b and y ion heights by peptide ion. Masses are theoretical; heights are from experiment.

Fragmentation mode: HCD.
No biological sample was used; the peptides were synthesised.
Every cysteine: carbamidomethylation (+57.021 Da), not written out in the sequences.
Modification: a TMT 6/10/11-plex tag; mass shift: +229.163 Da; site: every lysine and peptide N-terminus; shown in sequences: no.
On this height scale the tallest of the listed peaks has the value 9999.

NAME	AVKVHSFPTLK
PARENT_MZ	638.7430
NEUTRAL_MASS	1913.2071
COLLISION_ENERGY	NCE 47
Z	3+
[1058.620, 800] y7
[921.561, 1000] y6
[856.602, 900] b4
[834.529, 1200] y5
[757.534, 2500] b3
[687.460, 6801] y4
[590.407, 2600] y3
[540.850, 1700] b6^2+
[497.334, 3798] b5^2+
[489.360, 3601] y2
[428.805, 1700] b4^2+
[400.276, 6801] b2
[379.270, 5097] b3^2+
[376.276, 9999] y1
[301.207, 6201] b1
END

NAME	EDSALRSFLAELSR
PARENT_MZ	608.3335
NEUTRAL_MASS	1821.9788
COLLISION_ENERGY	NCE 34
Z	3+
[922.499, 1600] y8
[835.467, 2099] y7
[824.941, 2300] b13^2+
[781.425, 2099] b12^2+
[745.393, 900] b5
[732.894, 800] y13^2+
[724.883, 7001] b11^2+
[688.399, 1600] y6
[675.380, 9999] y12^2+
[660.361, 1700] b10^2+
[632.309, 2500] b4
[624.843, 1400] b9^2+
[596.346, 700] y10^2+
[575.315, 3200] y5
[568.301, 800] b8^2+
[561.272, 600] b3
[539.804, 400] y9^2+
[504.278, 1200] y4
[494.767, 1100] b7^2+
[474.240, 8998] b2
[451.251, 4499] b6^2+
[375.235, 5200] y3
[359.213, 1100] b1
[344.703, 200] y6^2+
[262.151, 600] y2
[175.119, 5898] y1
END

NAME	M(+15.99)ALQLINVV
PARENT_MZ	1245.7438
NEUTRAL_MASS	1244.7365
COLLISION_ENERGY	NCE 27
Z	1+
[1128.665, 8700] b8
[1029.596, 5200] b7
[915.553, 9999] b6
[802.469, 6801] b5
[689.385, 4199] b4
[685.424, 200] y6
[561.327, 3100] b3
[448.243, 1000] b2
[377.206, 900] b1
END

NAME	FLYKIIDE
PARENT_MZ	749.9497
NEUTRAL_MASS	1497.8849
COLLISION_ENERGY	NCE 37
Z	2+
[1122.661, 3999] y7
[1009.577, 5000] y6
[846.513, 2900] y5
[676.423, 3000] b7^2+
[653.386, 4399] b3
[618.910, 1300] b6^2+
[562.368, 5000] b5^2+
[505.826, 8300] b4^2+
[490.323, 7699] b2
[377.239, 9999] b1
END

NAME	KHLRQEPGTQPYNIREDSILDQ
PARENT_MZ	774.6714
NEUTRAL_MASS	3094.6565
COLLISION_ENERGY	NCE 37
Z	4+
[1462.717, 380] y12
[1261.187, 253] b17^2+
[1202.601, 380] y10
[1088.558, 506] y9
[1004.560, 633] b13^2+
[983.870, 2279] b21^3+
[947.539, 253] b12^2+
[945.527, 1012] b20^3+
[907.833, 3418] b19^3+
[870.138, 5063] b18^3+
[841.127, 8354] b17^3+
[817.481, 5317] b10^2+
[802.785, 380] b16^3+
[759.771, 506] b15^3+
[753.451, 1518] b9^2+
[707.737, 253] b14^3+
[702.927, 886] b8^2+
[674.417, 380] b7^2+
[670.042, 506] b13^3+
[625.890, 5444] b6^2+
[587.428, 759] b1
[577.674, 253] b11^3+
[561.369, 506] b5^2+
[545.323, 3923] b10^3+
[502.637, 1012] b9^3+
[497.340, 1266] b4^2+
[468.954, 506] b8^3+
[419.289, 380] b3^2+
[417.596, 886] b6^3+
[362.747, 506] b2^2+
[294.218, 506] b1^2+
[262.103, 8481] y2
[147.076, 9999] y1
END

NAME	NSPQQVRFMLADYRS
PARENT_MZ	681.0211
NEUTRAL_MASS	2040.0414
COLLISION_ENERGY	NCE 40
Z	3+
[1002.471, 600] y8
[890.456, 300] b13^2+
[883.484, 400] b6
[855.403, 500] y7
[808.924, 6401] b12^2+
[805.909, 300] y13^2+
[784.415, 1000] b5
[751.411, 700] b11^2+
[724.362, 600] y6
[715.892, 900] b10^2+
[659.350, 900] b9^2+
[656.357, 1100] b4
[611.278, 200] y5
[593.830, 400] b8^2+
[540.241, 300] y4
[520.296, 700] b7^2+
[431.245, 2400] b2
[425.214, 9999] y3
[344.213, 1400] b1
[262.151, 300] y2
[106.050, 200] y1
END

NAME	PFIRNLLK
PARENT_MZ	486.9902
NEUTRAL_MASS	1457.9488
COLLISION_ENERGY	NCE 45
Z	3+
[970.604, 200] b6
[857.519, 300] b5
[743.477, 200] b4
[716.487, 2099] y4
[602.444, 2099] y3
[587.375, 3701] b3
[566.874, 400] y7^2+
[542.347, 300] b7^2+
[493.340, 200] y6^2+
[489.360, 6201] y2
[485.805, 500] b6^2+
[474.291, 9799] b2
[436.798, 300] y5^2+
[429.263, 1200] b5^2+
[376.276, 9999] y1
[372.242, 1999] b4^2+
[327.223, 400] b1
END

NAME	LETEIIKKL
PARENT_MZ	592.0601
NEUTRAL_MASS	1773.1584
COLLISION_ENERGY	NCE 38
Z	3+
[1072.786, 488] y5
[959.702, 1463] y4
[928.555, 1463] b6
[846.618, 2195] y3
[815.471, 2683] b5
[716.463, 9999] y8^2+
[702.387, 4633] b4
[651.942, 7074] y7^2+
[643.410, 2927] b7^2+
[601.418, 1708] y6^2+
[573.345, 1463] b3
[536.897, 4633] y5^2+
[489.360, 4145] y2
[480.355, 2927] y4^2+
[472.297, 4877] b2
[423.812, 2439] y3^2+
[343.254, 4145] b1
END

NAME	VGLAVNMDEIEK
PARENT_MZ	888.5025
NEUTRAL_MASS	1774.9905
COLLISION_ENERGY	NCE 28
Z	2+
[1447.766, 6201] y11
[1400.729, 3601] b11
[1390.745, 1200] y10
[1277.661, 4099] y9
[1271.687, 1800] b10
[1206.624, 4299] y8
[1158.603, 3100] b9
[1107.555, 6498] y7
[1029.560, 7402] b8
[993.512, 2099] y6
[914.533, 1500] b7
[862.472, 3100] y5
[783.493, 3701] b6
[747.445, 9799] y4
[669.450, 6801] b5
[618.402, 4199] y3
[570.381, 8100] b4
[505.318, 5400] y2
[499.344, 8900] b3
[386.260, 3200] b2
[376.276, 9999] y1
[329.239, 9901] b1
END

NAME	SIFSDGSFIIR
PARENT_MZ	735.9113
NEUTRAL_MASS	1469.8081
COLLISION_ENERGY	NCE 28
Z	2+
[1296.704, 900] b10
[1183.620, 1100] b9
[1154.620, 800] y10
[1070.536, 1300] b8
[1041.536, 1400] y9
[923.467, 900] b7
[894.468, 700] y8
[836.435, 300] b6
[807.436, 400] y7
[779.414, 8100] b5
[692.409, 9999] y6
[664.387, 600] b4
[577.355, 1500] b3
[430.286, 3100] b2
[401.287, 300] y3
[317.202, 3200] b1
[288.203, 500] y2
[175.119, 5097] y1
END

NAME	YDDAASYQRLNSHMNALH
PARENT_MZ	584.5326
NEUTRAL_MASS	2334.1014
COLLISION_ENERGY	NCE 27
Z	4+
[875.921, 435] b13^2+
[821.399, 435] y14^2+
[807.391, 2174] b12^2+
[785.881, 1739] y13^2+
[765.362, 1305] b5
[763.875, 870] b11^2+
[742.365, 870] y12^2+
[689.657, 4782] b16^3+
[665.978, 3044] b15^3+
[660.833, 870] y11^2+
[627.963, 435] b14^3+
[623.287, 3479] b3
[585.281, 8261] y5
[571.614, 870] y15^3+
[547.935, 435] y14^3+
[524.256, 870] y13^3+
[508.260, 435] b2
[454.241, 870] y4
[361.674, 435] y6^2+
[269.161, 870] y2
[156.077, 9999] y1
END

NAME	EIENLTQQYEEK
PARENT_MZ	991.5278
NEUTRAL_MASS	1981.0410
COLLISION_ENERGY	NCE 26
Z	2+
[1623.843, 3193] y11
[1606.780, 3750] b11
[1510.759, 5278] y10
[1477.737, 3193] b10
[1381.716, 5971] y9
[1348.695, 2917] b9
[1267.673, 2500] y8
[1185.631, 3471] b8
[1154.589, 8334] y7
[1057.573, 4306] b7
[1053.541, 4721] y6
[929.514, 4167] b6
[925.483, 4860] y5
[828.466, 8334] b5
[797.424, 5414] y4
[715.382, 5693] b4
[634.361, 3332] y3
[601.339, 7914] b3
[505.318, 6249] y2
[472.297, 5834] b2
[376.276, 9999] y1
[359.213, 6806] b1
END

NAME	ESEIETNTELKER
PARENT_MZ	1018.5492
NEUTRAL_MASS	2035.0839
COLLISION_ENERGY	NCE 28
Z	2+
[1677.886, 700] y12
[1461.811, 1899] y10
[1348.727, 2400] y9
[1262.595, 1800] b9
[1219.684, 3798] y8
[1133.552, 500] b8
[1118.637, 1800] y7
[1032.505, 1000] b7
[1004.594, 2300] y6
[931.493, 3401] b12^2+
[918.462, 2199] b6
[903.546, 1200] y5
[866.972, 500] b11^2+
[839.446, 5600] y12^2+
[817.414, 8197] b5
[774.503, 5898] y4
[731.409, 1800] y10^2+
[688.371, 6801] b4
[661.419, 1300] y3
[610.346, 900] y8^2+
[575.287, 8598] b3
[446.245, 2700] b2
[359.213, 9198] b1
[304.162, 1800] y2
[175.119, 9999] y1
END